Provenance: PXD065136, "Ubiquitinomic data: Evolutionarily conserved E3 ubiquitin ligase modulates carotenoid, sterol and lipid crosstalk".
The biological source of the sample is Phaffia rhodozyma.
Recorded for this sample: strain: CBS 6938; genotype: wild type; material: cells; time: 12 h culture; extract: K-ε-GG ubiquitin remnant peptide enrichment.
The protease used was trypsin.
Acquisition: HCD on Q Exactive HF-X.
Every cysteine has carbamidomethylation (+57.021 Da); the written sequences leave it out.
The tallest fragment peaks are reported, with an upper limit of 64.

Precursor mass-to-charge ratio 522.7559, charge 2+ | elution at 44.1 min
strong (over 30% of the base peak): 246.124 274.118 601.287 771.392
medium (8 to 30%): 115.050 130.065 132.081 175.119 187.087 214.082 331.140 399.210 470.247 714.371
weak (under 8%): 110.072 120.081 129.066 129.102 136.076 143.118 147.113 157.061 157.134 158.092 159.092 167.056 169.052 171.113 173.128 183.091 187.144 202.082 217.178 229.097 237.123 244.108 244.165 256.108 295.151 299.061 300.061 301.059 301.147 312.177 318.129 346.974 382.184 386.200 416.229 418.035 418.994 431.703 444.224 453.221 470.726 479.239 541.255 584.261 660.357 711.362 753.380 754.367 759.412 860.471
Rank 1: SWGIMASHR
P(correct): 99%
Could also be: none in contention
Chemical formula: C45H69N15O12S | Mass error: +0.2 ppm | Share of listed intensity explained: 74% | Protein match: phosphopyruvate hydratase (A0A0F7SMS0) | Residues: 366-374 | Organism: Phaffia rhodozyma | Observed mass: 1043.497 Da | Termini: one end was not made by the enzyme | Order taken from the database: none
Fragment assignments: y7 at 771.392, a2 at 246.124, y5 at 601.287, b2 at 274.118, b3 at 331.140, y4 at 470.247, y1 at 175.119, y6 at 714.371, y3 at 399.210, y7-NH3 at 754.367, a4 at 416.229, y8-NH3^2+ at 470.726, imm W at 159.092, internal GI-CO at 143.118, y2 at 312.177, y7^2+ at 386.200, y5-NH3 at 584.261, y8^2+ at 479.239, imm H at 110.072, y5^2+ at 301.147, internal WG at 244.108, b4 at 444.224, internal GI at 171.113, y7-H2O at 753.380, b2-H2O at 256.108, y2-NH3 at 295.151, y3-NH3 at 382.184, y1-NH3 at 158.092, y4-NH3 at 453.221